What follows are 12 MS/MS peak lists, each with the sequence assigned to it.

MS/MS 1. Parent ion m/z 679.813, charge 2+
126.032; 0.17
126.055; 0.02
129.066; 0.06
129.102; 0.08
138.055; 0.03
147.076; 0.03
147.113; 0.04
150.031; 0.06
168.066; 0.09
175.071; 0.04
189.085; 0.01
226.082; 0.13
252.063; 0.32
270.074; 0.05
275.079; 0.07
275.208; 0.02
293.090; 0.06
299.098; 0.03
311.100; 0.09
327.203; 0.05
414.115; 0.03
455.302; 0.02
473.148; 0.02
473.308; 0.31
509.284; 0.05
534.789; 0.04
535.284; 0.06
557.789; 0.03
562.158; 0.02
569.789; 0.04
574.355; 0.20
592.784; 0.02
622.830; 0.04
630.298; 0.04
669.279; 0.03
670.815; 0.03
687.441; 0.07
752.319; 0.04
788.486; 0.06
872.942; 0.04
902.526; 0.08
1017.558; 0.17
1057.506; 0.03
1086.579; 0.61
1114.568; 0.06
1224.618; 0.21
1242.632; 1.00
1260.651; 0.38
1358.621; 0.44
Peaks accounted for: 147.11 -> y1, 275.21 -> y2, 473.31 -> y4, 574.36 -> y5, 687.44 -> y6, 788.49 -> y7, 902.53 -> y8, 1017.56 -> y9, 509.28 -> y9^2, 592.78 -> y10^2, 175.07 -> b2, 129.10 -> y1-H2O, 455.30 -> y4-H2O, 1086.58 -> y10-H3PO4, 147.08 -> a2, 670.82 -> precursor-H2O^2, 1358.62 -> precursor, 327.20 -> int(PTK)
Rank 1: SSS(ph)DNTLTPTKK
Probability: 0.98
Modifications: phosphorylation on S3 | Theoretical neutral mass: 1357.6126 Da | Protein: PH domain-containing protein (A0A913YU86) | Taxon: Exaiptasia diaphana | Precursor neutral mass: 1357.611 Da

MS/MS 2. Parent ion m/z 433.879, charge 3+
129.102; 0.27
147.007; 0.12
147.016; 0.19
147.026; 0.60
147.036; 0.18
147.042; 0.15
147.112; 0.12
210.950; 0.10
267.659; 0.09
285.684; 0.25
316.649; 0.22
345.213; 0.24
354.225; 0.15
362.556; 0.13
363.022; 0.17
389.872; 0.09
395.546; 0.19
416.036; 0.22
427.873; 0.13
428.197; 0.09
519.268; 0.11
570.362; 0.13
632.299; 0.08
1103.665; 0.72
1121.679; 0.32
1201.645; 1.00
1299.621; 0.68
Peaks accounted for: 147.11 -> y1, 345.21 -> y3, 570.36 -> y5, 285.68 -> y5^2, 129.10 -> y1-H2O, 354.23 -> b3-H3PO4, 632.30 -> b5-H3PO4, 316.65 -> b5-H3PO4^2, 427.87 -> precursor-H2O^3, 428.20 -> precursor-NH3^3, 1299.62 -> precursor
Rank 1: KRS(ph)PT(ph)PKPTK
Probability: 0.90
Modifications: phosphorylation on S3 and phosphorylation on T5 | Theoretical neutral mass: 1298.6149 Da | Protein: RRM domain-containing protein (A0A913Y9K3) | Taxon: Exaiptasia diaphana | Precursor neutral mass: 1298.615 Da

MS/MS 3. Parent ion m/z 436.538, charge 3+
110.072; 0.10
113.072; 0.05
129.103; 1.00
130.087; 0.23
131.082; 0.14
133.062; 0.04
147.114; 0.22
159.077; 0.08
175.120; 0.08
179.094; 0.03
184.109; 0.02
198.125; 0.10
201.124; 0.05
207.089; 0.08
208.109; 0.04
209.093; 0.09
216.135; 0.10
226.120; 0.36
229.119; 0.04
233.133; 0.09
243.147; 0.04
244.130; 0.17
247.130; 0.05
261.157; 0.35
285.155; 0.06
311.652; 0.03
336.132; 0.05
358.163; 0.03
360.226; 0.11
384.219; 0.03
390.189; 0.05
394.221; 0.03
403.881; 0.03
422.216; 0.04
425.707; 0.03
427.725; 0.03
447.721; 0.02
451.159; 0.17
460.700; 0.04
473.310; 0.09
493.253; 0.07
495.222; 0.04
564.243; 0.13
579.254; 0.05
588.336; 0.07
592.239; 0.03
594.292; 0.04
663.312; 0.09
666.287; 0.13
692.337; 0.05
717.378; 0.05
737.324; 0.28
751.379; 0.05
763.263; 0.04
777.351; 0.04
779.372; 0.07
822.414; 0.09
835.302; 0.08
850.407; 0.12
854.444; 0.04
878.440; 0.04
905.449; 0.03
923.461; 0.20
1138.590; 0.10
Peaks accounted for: 147.11 -> y1, 261.16 -> y2, 131.08 -> y2^2, 360.23 -> y3, 473.31 -> y4, 588.34 -> y5, 717.38 -> y6, 854.44 -> y7, 427.73 -> y7^2, 159.08 -> b2, 835.30 -> b7, 129.10 -> y1-H2O, 130.09 -> y1-NH3, 243.15 -> y2-H2O, 244.13 -> y2-NH3, 923.46 -> y8-H3PO4, 1138.59 -> y10-H3PO4, 493.25 -> b5-H3PO4, 247.13 -> b5-H3PO4^2, 311.65 -> b6-H3PO4^2, 737.32 -> b7-H3PO4, 850.41 -> b8-H3PO4, 425.71 -> b8-H3PO4^2, 403.88 -> precursor-H3PO4^3, 198.13 -> int(SK-H2O), 201.12 -> int(DL-CO), 216.14 -> int(SK), 229.12 -> int(DL), 358.16 -> int(EDL), 495.22 -> int(HEDL), 110.07 -> immonium H
Rank 1: ASKS(ph)HEDLVNK
Probability: 0.90
Competing matches: AS(ph)KSHEDLVNK (prob. 0.05)
These differ only in where the modification sits.
Modifications: phosphorylation on S4 | Theoretical neutral mass: 1306.5918 Da | Precursor neutral mass: 1306.592 Da

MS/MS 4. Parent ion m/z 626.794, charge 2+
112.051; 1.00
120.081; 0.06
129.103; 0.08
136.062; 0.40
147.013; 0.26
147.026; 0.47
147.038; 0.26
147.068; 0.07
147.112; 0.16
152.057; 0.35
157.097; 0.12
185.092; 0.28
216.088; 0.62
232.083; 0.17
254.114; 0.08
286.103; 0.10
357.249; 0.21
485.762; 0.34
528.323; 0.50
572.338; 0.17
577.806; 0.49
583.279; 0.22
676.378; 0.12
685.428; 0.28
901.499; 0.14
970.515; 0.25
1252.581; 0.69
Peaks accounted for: 147.11 -> y1, 357.25 -> y3, 572.34 -> y5, 685.43 -> y6, 901.50 -> y8, 583.28 -> y10^2, 185.09 -> b2, 129.10 -> y1-H2O, 970.52 -> y9-H3PO4, 485.76 -> y9-H3PO4^2, 254.11 -> b3-H3PO4, 157.10 -> a2, 577.81 -> precursor-H3PO4^2, 1252.58 -> precursor
Rank 1: SPS(ph)SEITNPLK
Probability: 0.95
Modifications: phosphorylation on S3 | Theoretical neutral mass: 1251.5748 Da | Protein: receptor protein-tyrosine kinase (A0A913Y291) | Taxon: Exaiptasia diaphana | Precursor neutral mass: 1251.573 Da

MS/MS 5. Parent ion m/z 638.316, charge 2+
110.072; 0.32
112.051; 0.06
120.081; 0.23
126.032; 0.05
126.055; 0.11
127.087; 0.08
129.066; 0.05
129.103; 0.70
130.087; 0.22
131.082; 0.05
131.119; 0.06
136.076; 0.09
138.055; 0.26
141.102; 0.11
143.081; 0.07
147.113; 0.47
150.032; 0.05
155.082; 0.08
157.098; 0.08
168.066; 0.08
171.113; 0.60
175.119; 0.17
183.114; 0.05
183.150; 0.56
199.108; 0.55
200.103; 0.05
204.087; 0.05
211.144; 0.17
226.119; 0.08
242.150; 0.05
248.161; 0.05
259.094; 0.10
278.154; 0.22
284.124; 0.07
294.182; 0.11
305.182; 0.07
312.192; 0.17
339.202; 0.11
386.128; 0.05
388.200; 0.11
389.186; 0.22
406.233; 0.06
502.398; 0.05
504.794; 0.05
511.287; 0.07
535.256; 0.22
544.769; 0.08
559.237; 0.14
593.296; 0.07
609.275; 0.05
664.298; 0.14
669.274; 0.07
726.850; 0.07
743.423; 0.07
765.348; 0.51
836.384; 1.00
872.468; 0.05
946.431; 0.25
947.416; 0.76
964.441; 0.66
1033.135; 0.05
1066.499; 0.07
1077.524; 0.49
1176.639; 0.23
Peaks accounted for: 147.11 -> y1, 278.15 -> y2, 535.26 -> y4, 664.30 -> y5, 765.35 -> y6, 836.38 -> y7, 964.44 -> y8, 1077.52 -> y9, 199.11 -> b2, 312.19 -> b3, 511.29 -> b5, 129.10 -> y1-H2O, 130.09 -> y1-NH3, 388.20 -> y3-H2O, 389.19 -> y3-NH3, 946.43 -> y8-H2O, 947.42 -> y8-NH3, 294.18 -> b3-H2O, 171.11 -> a2, 183.15 -> int(PI-CO), 200.10 -> int(QA), 211.14 -> int(PI), 242.15 -> int(IQ), 259.09 -> int(EE), 339.20 -> int(PIQ)
Rank 1: TPIQATEEQMK
Probability: 0.99
Modifications: none | Theoretical neutral mass: 1274.6177 Da | Precursor neutral mass: 1274.617 Da

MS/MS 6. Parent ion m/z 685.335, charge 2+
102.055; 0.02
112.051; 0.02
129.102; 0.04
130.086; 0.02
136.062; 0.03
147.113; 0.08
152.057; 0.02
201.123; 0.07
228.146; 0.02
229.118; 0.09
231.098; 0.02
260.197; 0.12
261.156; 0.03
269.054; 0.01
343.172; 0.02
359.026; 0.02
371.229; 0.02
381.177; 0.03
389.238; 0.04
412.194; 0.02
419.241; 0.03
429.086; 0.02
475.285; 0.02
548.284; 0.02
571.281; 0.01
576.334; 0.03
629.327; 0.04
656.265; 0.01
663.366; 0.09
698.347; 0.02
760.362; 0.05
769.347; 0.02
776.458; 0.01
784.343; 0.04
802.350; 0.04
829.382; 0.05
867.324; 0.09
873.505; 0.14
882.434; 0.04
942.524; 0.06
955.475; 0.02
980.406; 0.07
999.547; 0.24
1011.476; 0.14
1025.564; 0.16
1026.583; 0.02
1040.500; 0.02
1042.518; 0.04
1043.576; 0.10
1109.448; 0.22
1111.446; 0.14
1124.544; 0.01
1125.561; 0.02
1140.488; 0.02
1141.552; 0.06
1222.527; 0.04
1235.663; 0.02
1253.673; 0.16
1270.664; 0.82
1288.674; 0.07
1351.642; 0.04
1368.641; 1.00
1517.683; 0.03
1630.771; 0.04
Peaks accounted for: 147.11 -> y1, 261.16 -> y2, 475.29 -> y4, 576.33 -> y5, 663.37 -> y6, 776.46 -> y7, 873.51 -> y8, 1040.50 -> y9, 1141.55 -> y10, 571.28 -> y10^2, 229.12 -> b2, 129.10 -> y1-H2O, 130.09 -> y1-NH3, 942.52 -> y9-H3PO4, 1043.58 -> y10-H3PO4, 201.12 -> a2, 102.06 -> immonium E
Rank 1: VETS(ph)PISTTLNK
Probability: 0.99
Modifications: phosphorylation on S4 | Theoretical neutral mass: 1368.6538 Da | Protein: TIR domain-containing protein (A0A913WYZ3) | Taxon: Exaiptasia diaphana | Precursor neutral mass: 1368.655 Da

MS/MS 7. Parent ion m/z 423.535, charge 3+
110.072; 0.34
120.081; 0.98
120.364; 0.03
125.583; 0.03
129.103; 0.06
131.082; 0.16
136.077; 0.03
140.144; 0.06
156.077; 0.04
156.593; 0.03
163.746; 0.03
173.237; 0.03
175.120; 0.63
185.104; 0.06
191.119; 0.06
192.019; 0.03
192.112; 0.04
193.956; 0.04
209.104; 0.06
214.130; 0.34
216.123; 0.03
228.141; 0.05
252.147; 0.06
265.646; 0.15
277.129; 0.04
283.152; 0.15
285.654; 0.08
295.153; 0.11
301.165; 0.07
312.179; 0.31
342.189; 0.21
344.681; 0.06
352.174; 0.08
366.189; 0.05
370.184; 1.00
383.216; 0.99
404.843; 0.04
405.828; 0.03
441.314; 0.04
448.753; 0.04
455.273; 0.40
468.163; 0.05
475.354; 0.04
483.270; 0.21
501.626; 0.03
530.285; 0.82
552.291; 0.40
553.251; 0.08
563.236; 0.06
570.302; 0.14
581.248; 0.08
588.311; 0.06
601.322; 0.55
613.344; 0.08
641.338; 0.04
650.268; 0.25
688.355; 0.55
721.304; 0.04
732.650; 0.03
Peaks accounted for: 175.12 -> y1, 312.18 -> y2, 156.59 -> y2^2, 383.22 -> y3, 192.11 -> y3^2, 530.29 -> y4, 265.65 -> y4^2, 601.32 -> y5, 301.17 -> y5^2, 688.36 -> y6, 344.68 -> y6^2, 214.13 -> b2, 468.16 -> b4, 581.25 -> b5, 295.15 -> y2-NH3, 366.19 -> y3-NH3, 283.15 -> b3-H3PO4, 370.18 -> b4-H3PO4, 483.27 -> b5-H3PO4, 563.24 -> b5-H2O, 570.30 -> b6-H3PO4, 650.27 -> b6-H2O, 285.65 -> b6-H3PO4^2, 641.34 -> b7-H3PO4, 721.30 -> b7-H2O, 553.25 -> a5, 209.10 -> int(AH), 110.07 -> immonium H, 120.08 -> immonium F
Rank 1: RGS(ph)SLSAFAHR
Probability: 0.85
Competing matches: RGSS(ph)LSAFAHR (prob. 0.15)
These differ only in where the modification sits.
Modifications: phosphorylation on S3 | Theoretical neutral mass: 1267.5823 Da | Protein: 1-phosphatidylinositol 4,5-bisphosphate phosphodiesterase (A0A913XL11) | Taxon: Exaiptasia diaphana | Precursor neutral mass: 1267.583 Da

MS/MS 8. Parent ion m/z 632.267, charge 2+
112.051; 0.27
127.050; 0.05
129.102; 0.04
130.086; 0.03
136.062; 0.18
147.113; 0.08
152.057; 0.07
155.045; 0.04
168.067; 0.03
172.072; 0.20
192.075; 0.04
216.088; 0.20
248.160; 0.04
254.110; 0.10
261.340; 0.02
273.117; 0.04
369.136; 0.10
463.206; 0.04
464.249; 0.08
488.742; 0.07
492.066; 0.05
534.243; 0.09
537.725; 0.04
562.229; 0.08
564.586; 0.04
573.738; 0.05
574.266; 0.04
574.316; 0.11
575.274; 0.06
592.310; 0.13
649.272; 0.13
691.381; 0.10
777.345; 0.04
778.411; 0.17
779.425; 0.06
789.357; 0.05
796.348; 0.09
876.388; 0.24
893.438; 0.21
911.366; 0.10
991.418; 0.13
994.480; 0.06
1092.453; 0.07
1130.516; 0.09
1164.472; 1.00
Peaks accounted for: 147.11 -> y1, 248.16 -> y2, 562.23 -> y4, 789.36 -> y6, 876.39 -> y7, 991.42 -> y8, 1092.45 -> y9, 172.07 -> b2, 273.12 -> b3, 129.10 -> y1-H2O, 130.09 -> y1-NH3, 464.25 -> y4-H3PO4, 592.31 -> y5-H3PO4, 691.38 -> y6-H3PO4, 778.41 -> y7-H3PO4, 893.44 -> y8-H3PO4, 994.48 -> y9-H3PO4, 537.73 -> y9-H2O^2, 155.05 -> b2-NH3
Rank 1: GNTDSVQS(ph)FTK
Probability: 0.98
Modifications: phosphorylation on S8 | Theoretical neutral mass: 1262.5180 Da | Protein: Guanylate kinase/L-type calcium channel beta subunit domain-containing protein (A0A913WRK5) | Taxon: Exaiptasia diaphana | Precursor neutral mass: 1262.519 Da

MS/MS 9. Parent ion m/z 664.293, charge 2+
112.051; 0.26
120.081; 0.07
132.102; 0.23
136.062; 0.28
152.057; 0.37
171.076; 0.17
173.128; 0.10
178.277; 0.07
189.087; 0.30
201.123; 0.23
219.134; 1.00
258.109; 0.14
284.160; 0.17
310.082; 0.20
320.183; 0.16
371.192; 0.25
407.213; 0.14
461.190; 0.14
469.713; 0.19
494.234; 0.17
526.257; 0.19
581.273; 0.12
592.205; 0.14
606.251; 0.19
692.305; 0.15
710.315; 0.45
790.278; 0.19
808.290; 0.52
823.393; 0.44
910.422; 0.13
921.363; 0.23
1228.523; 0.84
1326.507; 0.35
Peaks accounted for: 132.10 -> y1, 219.13 -> y2, 320.18 -> y3, 407.21 -> y4, 310.08 -> b3, 592.21 -> b6, 808.29 -> b8, 921.36 -> b9, 201.12 -> y2-H2O, 494.23 -> b6-H3PO4, 581.27 -> b7-H3PO4, 710.32 -> b8-H3PO4, 790.28 -> b8-H2O, 823.39 -> b9-H3PO4, 910.42 -> b10-H3PO4, 171.08 -> int(ST-H2O), 189.09 -> int(ST)
Rank 1: AAS(ph)PNASEISTSL
Probability: 0.99
Modifications: phosphorylation on S3 | Theoretical neutral mass: 1326.5704 Da | Protein: Erythromycin biosynthesis protein CIII-like C-terminal domain-containing protein (A0A913Y3V7) | Taxon: Exaiptasia diaphana | Precursor neutral mass: 1326.571 Da

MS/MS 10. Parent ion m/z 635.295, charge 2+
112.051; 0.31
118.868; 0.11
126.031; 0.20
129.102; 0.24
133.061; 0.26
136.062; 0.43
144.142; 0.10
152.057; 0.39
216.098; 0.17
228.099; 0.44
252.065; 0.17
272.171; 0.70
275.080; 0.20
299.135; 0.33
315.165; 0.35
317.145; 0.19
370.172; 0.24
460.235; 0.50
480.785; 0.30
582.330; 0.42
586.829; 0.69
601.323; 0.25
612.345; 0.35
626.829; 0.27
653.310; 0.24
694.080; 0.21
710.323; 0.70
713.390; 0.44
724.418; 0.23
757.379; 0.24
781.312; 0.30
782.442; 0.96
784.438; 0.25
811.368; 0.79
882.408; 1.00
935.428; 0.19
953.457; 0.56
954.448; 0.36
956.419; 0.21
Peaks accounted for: 272.17 -> y2, 653.31 -> y5, 710.32 -> y6, 811.37 -> y7, 882.41 -> y8, 953.46 -> y9, 317.15 -> b4, 612.35 -> y6-H3PO4, 713.39 -> y7-H3PO4, 784.44 -> y8-H3PO4, 935.43 -> y9-H2O, 228.10 -> b3-H2O, 299.14 -> b4-H2O, 370.17 -> b5-H2O, 315.17 -> int(TAAA)
Rank 1: GSTAAATGLTS(ph)PR
Probability: 0.98
Modifications: phosphorylation on S11 | Theoretical neutral mass: 1268.5762 Da | Protein: CAP-Gly domain-containing protein (A0A913WSX0) | Taxon: Exaiptasia diaphana | Precursor neutral mass: 1268.575 Da

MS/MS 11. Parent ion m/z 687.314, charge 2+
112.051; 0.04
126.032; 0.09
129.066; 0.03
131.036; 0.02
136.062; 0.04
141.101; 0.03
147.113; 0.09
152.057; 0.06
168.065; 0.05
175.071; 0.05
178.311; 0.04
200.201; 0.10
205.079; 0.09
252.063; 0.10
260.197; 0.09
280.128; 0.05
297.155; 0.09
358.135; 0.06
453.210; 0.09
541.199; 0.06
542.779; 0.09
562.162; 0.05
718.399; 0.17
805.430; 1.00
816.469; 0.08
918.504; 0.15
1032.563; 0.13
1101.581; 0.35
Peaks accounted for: 147.11 -> y1, 260.20 -> y2, 718.40 -> y6, 805.43 -> y7, 1032.56 -> y9, 175.07 -> b2, 1101.58 -> y10-H3PO4, 358.14 -> b4-H3PO4
Rank 1: SSS(ph)NISTEDILK
Probability: 0.95
Modifications: phosphorylation on S3 | Theoretical neutral mass: 1372.6123 Da | Protein: Rab-GAP TBC domain-containing protein (A0A913X5S3) | Taxon: Exaiptasia diaphana | Precursor neutral mass: 1372.613 Da

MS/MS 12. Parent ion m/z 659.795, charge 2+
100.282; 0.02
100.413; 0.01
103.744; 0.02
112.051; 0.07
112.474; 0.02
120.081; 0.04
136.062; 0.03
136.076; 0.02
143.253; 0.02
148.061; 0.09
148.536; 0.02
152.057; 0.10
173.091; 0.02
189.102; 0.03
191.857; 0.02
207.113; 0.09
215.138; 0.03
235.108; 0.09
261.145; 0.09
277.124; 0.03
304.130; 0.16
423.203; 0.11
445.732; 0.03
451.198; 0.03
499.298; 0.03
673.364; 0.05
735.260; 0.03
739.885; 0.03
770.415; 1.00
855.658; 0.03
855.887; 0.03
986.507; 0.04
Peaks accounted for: 499.30 -> y4, 673.36 -> y6, 770.42 -> y7, 235.11 -> b2, 986.51 -> y9-H3PO4, 304.13 -> b3-H3PO4, 451.20 -> b4-H3PO4, 207.11 -> a2, 120.08 -> immonium F
Rank 1: SFS(ph)FPSSPNLR
Probability: 0.99
Modifications: phosphorylation on S3 | Theoretical neutral mass: 1317.5755 Da | Protein: C2H2-type domain-containing protein (A0A913WZ14) | Taxon: Exaiptasia diaphana | Precursor neutral mass: 1317.575 Da

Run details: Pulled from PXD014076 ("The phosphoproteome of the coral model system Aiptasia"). The sample analysed here came from Exaiptasia diaphana. Phosphoproteomics of the sea anemone Aiptasia comparing aposymbiotic (symbiont-free) and symbiotic anemones. Protein digestion was performed with trypsin. The software merged each recognised isotope cluster into one peak at charge 1.